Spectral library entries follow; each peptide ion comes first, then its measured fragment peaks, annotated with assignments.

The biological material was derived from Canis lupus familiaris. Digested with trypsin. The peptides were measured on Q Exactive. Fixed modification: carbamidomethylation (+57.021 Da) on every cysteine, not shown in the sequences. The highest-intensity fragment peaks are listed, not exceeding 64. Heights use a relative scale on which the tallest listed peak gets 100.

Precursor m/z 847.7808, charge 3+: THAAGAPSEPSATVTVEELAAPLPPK
	102.06|5 [imm E]
	110.07|5 [imm H]
	120.08|6
	129.10|8 [y1-H2O]
	130.09|5 [y1-NH3]
	133.09|8
	136.08|7
	147.11|11 [y1]
	157.10|3 [PS-CO internal]
	159.09|3
	167.08|7 [PS-H2O internal]
	173.13|10 [TV-CO internal]
	183.15|3 [PL-CO internal]
	185.09|8 [PS internal]
	195.11|5 [PP internal]
	199.17|45
	201.12|9 [TV internal]
	211.14|3 [PL internal]
	213.12|2
	227.20|6
	238.12|8 [APS-H2O internal]
	239.12|9 [b2]
	244.13|2
	244.17|24 [y2]
	256.13|3 [APS internal]
	259.09|5 [EE internal]
	261.16|3
	284.16|2
	296.12|6 [PSE-H2O internal]
	310.15|10 [b3]
	314.13|5 [PSE internal]
	323.21|5 [y3-H2O]
	339.17|14
	341.22|100 [y3]
	357.18|3 [PSAT internal]
	438.21|3 [b5]
	481.25|2 [a6]
	491.23|2 [b6-H2O]
	509.25|30 [b6]
	530.24|3 [b12-H2O²⁺]
	539.27|3
	551.36|13 [y5]
	580.77|7 [b13-H2O²⁺]
	589.77|7 [b13²⁺]
	622.39|19 [y6]
	680.83|10 [b15-H2O²⁺]
	689.84|3 [b15²⁺]
	690.33|3
	693.43|11 [y7]
	706.32|5
	730.36|6 [b16-H2O²⁺]
	791.34|22
	804.36|8 [b9-H2O]
	806.51|6 [y8]
	822.37|26 [b9]
	935.54|6 [y9]
	1064.60|10 [y10]
	1065.59|3
	1077.48|6 [b12]
	1160.52|7 [b13-H2O]
	1163.65|3 [y11]
	1264.73|10 [y12]
	1265.69|7
	1277.61|5 [b14]
Confidence in the match: 99%

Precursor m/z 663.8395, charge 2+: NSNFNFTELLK
	101.07|9
	102.06|16 [imm E]
	110.07|19
	115.05|9
	115.09|5
	120.08|86 [imm F]
	129.07|8
	129.10|100 [y1-H2O]
	130.09|28 [y1-NH3]
	133.09|45
	136.08|31
	147.11|39 [y1]
	155.07|4
	157.06|15
	167.09|5
	174.09|17 [a2]
	177.11|4
	183.11|5
	183.15|5
	185.06|5 [b2-NH3]
	185.17|49
	202.08|28 [b2]
	211.14|5
	212.10|11
	213.16|12
	217.08|4
	226.12|8
	229.12|10
	234.12|5
	245.08|12
	246.18|4
	251.10|25
	260.20|17 [y2]
	262.12|17
	266.13|22
	276.17|11
	298.12|4 [b3-H2O]
	316.13|5 [b3]
	344.18|9 [TEL internal]
	358.16|4
	359.21|4
	373.28|12 [y3]
	419.24|4
	425.24|4
	474.29|8
	493.31|9
	502.32|5 [y4]
	554.28|4
	586.33|4
	603.37|10 [y5]
	655.35|4
	687.35|9
	699.40|12
	750.44|10 [y6]
	806.42|5
	809.93|3
	834.43|4
	864.47|15 [y7]
	935.48|5
	954.47|3
	1011.54|10 [y8]
	1253.68|3
	1254.66|10
	1255.68|4
Confidence in the match: 99%

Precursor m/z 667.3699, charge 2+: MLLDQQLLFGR
	101.07|4 [imm Q]
	102.06|2
	104.05|14 [imm M]
	110.07|2
	111.04|4
	120.08|15 [imm F]
	129.10|6
	131.07|2
	133.04|3
	133.09|24
	136.08|4
	137.06|3
	147.11|4
	155.07|4
	158.09|2 [y1-NH3]
	159.09|2
	172.12|21
	175.12|7 [y1]
	177.11|6
	181.10|2
	187.14|2
	199.10|2
	199.18|3
	201.12|2 [LD-CO internal]
	215.11|2 [y2-NH3]
	217.14|68 [a2]
	227.20|100
	229.12|2 [LD internal]
	232.14|13 [y2]
	233.17|3
	234.14|2
	240.10|2
	243.12|2
	244.09|3 [DQ internal]
	244.17|7
	245.13|30 [b2]
	257.12|3 [QQ internal]
	341.22|13
	342.20|2 [LLD internal]
	353.18|3
	357.18|3 [LDQ internal]
	358.21|2 [b3]
	359.03|3
	362.18|3 [y3-NH3]
	372.15|3 [DQQ internal]
	379.21|13 [y3]
	422.25|3
	466.26|2
	485.24|4 [LDQQ internal]
	488.29|2
	492.29|12 [y4]
	516.23|2
	598.32|2
	605.38|11 [y5]
	716.41|3 [y6-NH3]
	733.44|10 [y6]
	843.48|2
	844.47|7 [y7-NH3]
	861.49|18 [y7]
	959.48|3
	976.52|29 [y8]
	1072.57|2
	1089.61|25 [y9]
	1202.69|3 [y10]
Confidence in the match: 99%

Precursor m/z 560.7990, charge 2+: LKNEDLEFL
	102.06|5 [imm E]
	103.05|6
	110.07|3
	112.09|2
	120.08|100 [imm F]
	129.10|19
	132.10|18 [y1]
	133.04|2
	133.09|4
	136.08|4
	147.11|4
	175.12|3
	184.07|2
	201.12|3 [DL-CO internal]
	226.16|2
	227.20|2
	229.12|2 [DL internal]
	231.11|3
	233.17|2
	242.19|3 [b2]
	243.13|2 [LE internal]
	244.09|6 [NE internal]
	244.17|6
	249.12|2
	279.17|17 [y2]
	286.15|3
	304.16|3
	307.65|4
	353.22|2
	358.16|2 [EDL internal]
	359.12|6 [NED internal]
	401.18|9
	404.20|5
	425.89|6
	426.23|4
	438.25|3
	472.20|4 [NEDL internal]
	475.26|3
	485.27|2 [b4]
	509.25|2
	517.92|2
	554.29|4
	554.61|7
	554.95|5
	555.28|2
	575.79|2
	582.29|2 [b5-H2O]
	596.28|5
	600.30|5 [b5]
	604.36|2
	604.86|4
	618.36|8
	618.86|13
	629.32|2
	629.82|5
	638.33|2
	639.84|4
	664.33|2
	696.34|2
	713.34|2
	729.34|2
	825.40|2 [b7-NH3]
	842.42|5 [b7]
	858.45|2
Confidence in the match: 98%